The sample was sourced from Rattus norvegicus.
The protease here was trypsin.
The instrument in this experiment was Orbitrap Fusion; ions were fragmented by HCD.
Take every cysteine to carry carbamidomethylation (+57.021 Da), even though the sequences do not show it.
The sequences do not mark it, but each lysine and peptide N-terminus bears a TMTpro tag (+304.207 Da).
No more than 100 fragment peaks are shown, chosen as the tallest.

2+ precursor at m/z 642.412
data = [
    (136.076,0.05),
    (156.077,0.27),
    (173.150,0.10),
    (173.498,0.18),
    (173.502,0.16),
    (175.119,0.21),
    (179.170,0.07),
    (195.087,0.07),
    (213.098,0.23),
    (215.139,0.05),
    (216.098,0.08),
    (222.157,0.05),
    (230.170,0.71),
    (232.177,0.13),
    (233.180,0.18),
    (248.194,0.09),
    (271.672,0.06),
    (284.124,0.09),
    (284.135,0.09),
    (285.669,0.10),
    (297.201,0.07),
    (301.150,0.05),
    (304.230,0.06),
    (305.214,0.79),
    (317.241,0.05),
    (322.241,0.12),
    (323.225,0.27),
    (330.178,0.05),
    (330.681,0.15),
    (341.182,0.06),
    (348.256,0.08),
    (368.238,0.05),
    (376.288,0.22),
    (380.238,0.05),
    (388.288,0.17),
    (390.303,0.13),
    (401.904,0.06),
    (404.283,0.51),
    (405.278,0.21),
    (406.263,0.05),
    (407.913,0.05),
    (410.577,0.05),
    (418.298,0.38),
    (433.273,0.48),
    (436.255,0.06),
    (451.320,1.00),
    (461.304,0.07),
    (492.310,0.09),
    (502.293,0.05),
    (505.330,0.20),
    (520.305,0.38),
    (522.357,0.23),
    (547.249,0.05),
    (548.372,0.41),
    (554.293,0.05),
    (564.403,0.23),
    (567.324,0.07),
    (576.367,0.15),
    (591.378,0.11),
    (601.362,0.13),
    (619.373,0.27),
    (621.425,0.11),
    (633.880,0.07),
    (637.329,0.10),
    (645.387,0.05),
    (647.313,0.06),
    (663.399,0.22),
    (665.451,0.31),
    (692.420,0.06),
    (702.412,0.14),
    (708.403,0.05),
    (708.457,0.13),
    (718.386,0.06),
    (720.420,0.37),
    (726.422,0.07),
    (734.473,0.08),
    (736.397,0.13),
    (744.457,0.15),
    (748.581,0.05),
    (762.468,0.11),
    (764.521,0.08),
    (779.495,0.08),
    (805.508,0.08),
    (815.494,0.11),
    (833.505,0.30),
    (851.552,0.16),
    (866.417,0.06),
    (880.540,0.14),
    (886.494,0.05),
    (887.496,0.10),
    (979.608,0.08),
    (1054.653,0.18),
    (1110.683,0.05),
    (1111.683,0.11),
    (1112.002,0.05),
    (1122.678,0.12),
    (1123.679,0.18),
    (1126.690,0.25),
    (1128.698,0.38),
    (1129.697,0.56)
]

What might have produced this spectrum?
#1 VTASVAK - 0.99

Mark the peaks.
451.32 = y1 | 522.36 = y2 | 621.43 = y3 | 708.46 = y4 | 779.50 = y5 | 880.54 = y6 | 404.28 = b1 | 505.33 = b2 | 576.37 = b3 | 663.40 = b4 | 762.47 = b5 | 833.51 = b6 | 645.39 = b4-H2O | 744.46 = b5-H2O | 815.49 = b6-H2O | 376.29 = a1 | 548.37 = a3 | 734.47 = a5 | 805.51 = a6 | 305.21 = intact tag

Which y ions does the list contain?
y1, y2, y3, y4, y5 and y6.